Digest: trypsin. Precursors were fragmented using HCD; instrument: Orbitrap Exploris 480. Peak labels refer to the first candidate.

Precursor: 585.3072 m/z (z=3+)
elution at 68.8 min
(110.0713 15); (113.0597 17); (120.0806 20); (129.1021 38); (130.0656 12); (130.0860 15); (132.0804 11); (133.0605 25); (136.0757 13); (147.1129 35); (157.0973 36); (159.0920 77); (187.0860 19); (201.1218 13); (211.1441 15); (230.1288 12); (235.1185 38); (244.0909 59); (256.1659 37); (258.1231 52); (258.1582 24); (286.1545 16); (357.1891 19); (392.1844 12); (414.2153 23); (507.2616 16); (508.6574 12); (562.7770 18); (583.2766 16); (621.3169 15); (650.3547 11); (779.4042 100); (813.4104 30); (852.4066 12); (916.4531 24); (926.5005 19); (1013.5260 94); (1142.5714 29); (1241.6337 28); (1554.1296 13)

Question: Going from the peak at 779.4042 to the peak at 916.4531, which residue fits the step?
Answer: Delta = 137.0489; match: histidine (H) (residue mass 137.0589).

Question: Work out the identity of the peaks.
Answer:
- 147.1129: y1 +K
- 583.2766: y4 +YSW
- 779.4042: y6 +PV
- 916.4531: y7 +H
- 1013.5260: y8 +P
- 507.2616: y8(2+)
- 1142.5714: y9 +E
- 1241.6337: y10 +V
- 621.3169: y10(2+)
- 157.0973: b2 +VG
- 256.1659: b3 +V
- 130.0860: y1-17
- 562.7770: y9-18(2+)
- 129.1021: a2
- 230.1288: internal-AW-28
- 235.1185: internal-PH
- 258.1231: internal-AW
- 258.1582: internal-WV-28
- 286.1545: internal-WV
- 414.2153: internal-GVAW
- 110.0713: immonium H
- 136.0757: immonium Y
- 159.0920: immonium W

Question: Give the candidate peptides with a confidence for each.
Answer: VGVAWVEPHPVYSWK - 0.99

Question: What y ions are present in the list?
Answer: y1, y4, y6, y7, y8, y9 and y10.

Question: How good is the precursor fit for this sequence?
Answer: Calc. m/z 585.3069, error +0.6 ppm.

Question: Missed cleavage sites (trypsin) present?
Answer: No, none.